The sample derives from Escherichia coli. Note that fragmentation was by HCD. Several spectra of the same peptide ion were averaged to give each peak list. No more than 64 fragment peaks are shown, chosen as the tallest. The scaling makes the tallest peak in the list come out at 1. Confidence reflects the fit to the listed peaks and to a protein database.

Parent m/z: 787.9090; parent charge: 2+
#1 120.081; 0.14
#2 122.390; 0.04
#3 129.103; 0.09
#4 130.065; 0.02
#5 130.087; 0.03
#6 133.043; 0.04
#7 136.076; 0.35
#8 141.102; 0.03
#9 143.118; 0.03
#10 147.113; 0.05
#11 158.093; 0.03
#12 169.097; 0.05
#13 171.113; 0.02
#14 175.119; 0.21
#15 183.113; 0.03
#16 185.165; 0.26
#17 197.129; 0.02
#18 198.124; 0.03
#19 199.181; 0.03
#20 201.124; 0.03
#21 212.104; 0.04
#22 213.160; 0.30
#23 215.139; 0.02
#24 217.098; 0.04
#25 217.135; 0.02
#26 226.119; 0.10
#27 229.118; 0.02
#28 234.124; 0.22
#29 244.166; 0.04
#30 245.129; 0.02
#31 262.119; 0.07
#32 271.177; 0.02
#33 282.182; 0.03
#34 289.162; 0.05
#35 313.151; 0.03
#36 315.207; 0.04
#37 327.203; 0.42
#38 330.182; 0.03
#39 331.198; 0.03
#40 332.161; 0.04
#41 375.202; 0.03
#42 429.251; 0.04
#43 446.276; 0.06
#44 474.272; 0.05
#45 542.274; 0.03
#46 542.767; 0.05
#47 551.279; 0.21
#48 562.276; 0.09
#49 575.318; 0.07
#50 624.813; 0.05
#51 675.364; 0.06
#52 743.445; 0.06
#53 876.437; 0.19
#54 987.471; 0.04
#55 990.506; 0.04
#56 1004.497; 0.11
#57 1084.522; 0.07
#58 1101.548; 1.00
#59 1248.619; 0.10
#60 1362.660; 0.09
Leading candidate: VLNFPQSNLC[+57.0215]LNR (almost certain, 99%)
Modifications: carbamidomethylation on C10 | Formula: C68H111N21O20S | Backbone bonds with an ion: 9 of 12
Assigned peaks: Imm-F (120.081); Imm-C(cam) (133.043); y1-NH3+ (158.093); y1+ (175.119); a2+ (185.165); PQ-CO internal (198.124); b2+ (213.160); FP-CO internal (217.135); PQ internal (226.119); NF-CO internal (234.124); FP internal (245.129); NF internal (262.119); y2+ (289.162); PQS internal (313.151); b3+ (327.203); LNF internal (375.202); a4+ (446.276); b4+ (474.272); y9-H2O++ (542.274); y9-NH3++ (542.767); y9++ (551.279); y4+ (562.276); y10++ (624.813); y5+ (675.364); y7+ (876.437); y8-NH3+ (987.471); y8+ (1004.497); y9-NH3+ (1084.522); y9+ (1101.548); y10+ (1248.619); y11+ (1362.660)